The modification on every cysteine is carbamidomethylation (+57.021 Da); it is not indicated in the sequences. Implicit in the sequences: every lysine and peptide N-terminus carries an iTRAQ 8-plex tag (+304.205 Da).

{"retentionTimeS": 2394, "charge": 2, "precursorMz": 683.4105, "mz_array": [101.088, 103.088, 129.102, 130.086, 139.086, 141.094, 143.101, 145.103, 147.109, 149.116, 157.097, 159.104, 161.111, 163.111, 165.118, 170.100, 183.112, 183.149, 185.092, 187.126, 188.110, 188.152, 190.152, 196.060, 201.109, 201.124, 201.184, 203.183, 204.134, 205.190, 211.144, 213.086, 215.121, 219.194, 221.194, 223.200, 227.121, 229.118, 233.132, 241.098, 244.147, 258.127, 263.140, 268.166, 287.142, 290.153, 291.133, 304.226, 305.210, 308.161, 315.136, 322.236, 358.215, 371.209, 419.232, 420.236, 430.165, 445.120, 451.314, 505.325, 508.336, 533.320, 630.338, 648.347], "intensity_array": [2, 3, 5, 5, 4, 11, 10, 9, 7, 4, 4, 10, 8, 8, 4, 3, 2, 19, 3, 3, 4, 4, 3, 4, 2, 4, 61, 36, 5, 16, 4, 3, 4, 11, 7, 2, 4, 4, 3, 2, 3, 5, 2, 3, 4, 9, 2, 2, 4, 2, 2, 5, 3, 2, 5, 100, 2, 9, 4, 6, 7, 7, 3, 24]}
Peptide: DLDPIGK (secure, 99%)
Modifications: only the fixed ones
Theoretical neutral mass: 1364.8125 Da
Error: -4.4 ppm
Bonds covered: 5 of 6
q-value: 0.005
Protein match: Programmed cell death 6-interacting protein (Pdcd6ip, Q9QZA2)
Measured neutral mass: 1364.806 Da
Residues whose order the peaks leave open: P4-I5
Explained peaks: 451.314 -> y1 | 508.336 -> y2 | 420.236 -> b1 | 533.320 -> b2 | 648.347 -> b3 | 630.338 -> b3-H2O | 505.325 -> a2 | 268.166 -> int. PIG | 305.210 -> cleaved tag

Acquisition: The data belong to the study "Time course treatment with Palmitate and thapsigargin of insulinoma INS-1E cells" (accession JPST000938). This one is from Rattus rattus. Conditions of this sample: material: INS-1E insulinoma cells; strain: INS-1E. Protease for the digest: trypsin. Run on LTQ Orbitrap Velos, fragmented with HCD.